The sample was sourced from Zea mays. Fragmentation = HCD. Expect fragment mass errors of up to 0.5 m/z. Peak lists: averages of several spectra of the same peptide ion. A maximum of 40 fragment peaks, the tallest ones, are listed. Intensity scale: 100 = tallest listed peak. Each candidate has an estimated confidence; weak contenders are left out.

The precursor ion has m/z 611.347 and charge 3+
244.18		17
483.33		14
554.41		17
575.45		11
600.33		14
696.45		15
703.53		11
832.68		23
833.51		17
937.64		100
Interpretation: PATAAAAAAAKPPPASVELK 90%
Molecular formula: C82H138N22O25
Bond coverage: 6 of 19
Order taken from the database: P1-A2, T3-A6, A10-K11, P12-A15, S16-K20
Peak assignments:
| m/z | ion |
|---|---|
| 575.45 | y_5 |
| 937.64 | y_9 |
| 832.68 | y_18²⁺ |
| 483.33 | b_6 |
| 554.41 | b_7 |
| 696.45 | b_9 |